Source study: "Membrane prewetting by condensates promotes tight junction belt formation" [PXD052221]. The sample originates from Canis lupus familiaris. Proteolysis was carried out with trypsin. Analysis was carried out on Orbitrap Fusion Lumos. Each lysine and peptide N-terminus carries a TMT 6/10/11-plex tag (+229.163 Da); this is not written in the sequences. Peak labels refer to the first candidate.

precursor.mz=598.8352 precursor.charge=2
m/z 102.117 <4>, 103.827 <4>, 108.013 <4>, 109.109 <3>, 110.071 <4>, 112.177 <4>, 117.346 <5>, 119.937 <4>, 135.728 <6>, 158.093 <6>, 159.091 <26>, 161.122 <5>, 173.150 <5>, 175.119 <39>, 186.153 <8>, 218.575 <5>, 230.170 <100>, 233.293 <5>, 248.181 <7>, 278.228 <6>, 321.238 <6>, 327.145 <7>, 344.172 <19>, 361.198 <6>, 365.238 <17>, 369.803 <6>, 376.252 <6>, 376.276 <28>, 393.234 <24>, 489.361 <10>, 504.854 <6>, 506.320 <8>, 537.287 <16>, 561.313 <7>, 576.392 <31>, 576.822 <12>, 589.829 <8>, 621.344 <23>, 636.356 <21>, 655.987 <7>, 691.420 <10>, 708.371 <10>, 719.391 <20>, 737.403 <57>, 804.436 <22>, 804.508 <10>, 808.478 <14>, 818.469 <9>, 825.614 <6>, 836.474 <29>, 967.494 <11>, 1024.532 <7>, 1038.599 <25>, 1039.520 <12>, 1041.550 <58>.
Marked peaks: y1 175.119, y2 361.198, y4 561.313, y7 804.436, b1 393.234, b3 537.287, b4 636.356, b5 737.403, b6 836.474, y1-NH3 158.093, y2-NH3 344.172, b5-H2O 719.391, b6-H2O 818.469, a1 365.238, a6 808.478, precursor-H2O(2+) 589.829, immonium W 159.091, whole tag 230.170
Proposed peptides: {"YGSVTVWR": 0.99}
Modified residues: only the fixed ones
Theoretical neutral mass: 1195.6552 Da
Explained intensity: 54%
Cleavages seen: 6 of 7
Protein match: Serine/threonine-protein phosphatase (PPP4C, A0A8C0SWJ4)
Location: 134-141
Organism: Canis lupus
Neutral mass: 1195.656 Da
Order taken from the database: G2-S3